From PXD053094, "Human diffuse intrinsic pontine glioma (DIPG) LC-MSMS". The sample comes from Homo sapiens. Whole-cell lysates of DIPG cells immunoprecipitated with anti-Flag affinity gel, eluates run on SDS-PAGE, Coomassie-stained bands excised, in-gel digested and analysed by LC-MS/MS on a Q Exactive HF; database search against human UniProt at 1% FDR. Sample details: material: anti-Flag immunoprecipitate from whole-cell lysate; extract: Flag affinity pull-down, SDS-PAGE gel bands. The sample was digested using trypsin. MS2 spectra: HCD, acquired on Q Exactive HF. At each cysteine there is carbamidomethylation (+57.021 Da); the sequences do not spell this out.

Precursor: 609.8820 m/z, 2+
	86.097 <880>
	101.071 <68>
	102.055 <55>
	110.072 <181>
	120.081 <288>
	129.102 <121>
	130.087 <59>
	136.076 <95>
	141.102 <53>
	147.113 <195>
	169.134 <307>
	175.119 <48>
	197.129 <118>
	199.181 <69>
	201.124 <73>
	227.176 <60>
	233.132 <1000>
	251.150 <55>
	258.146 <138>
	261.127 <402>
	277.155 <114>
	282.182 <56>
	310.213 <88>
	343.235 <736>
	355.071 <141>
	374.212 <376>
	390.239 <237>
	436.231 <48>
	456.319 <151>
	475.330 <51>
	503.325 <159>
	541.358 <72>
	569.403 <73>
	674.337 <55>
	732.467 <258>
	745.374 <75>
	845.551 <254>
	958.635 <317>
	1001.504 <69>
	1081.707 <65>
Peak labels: imm(L/I) (86.097), y(1)-H2O (129.102), y(1)-NH3 (130.087), imm(Y) (136.076), y(1) (147.113), b(2)-CH4SO (197.129), int IL-CO (199.181), int IL (227.176), a(2) (233.132), b(2) (261.127), int IY (277.155), b(3)-CH4SO (310.213), y(3) (343.235), b(3) (374.212), int LIY (390.239), y(4) (456.319), int ILIY (503.325), y(5) (569.403), y(6) (732.467), y(7) (845.551), y(8) (958.635)
Interpretation: M[Oxidation]ILIYLLPVK
Match probability: 0.99
Mods: oxidation on M1 | Precursor mass error: +3.0 ppm | Bond coverage: 7 of 9 | Precursor neutral mass: 1217.749 Da | Residues the ladder does not order: M1-I2, P8-V9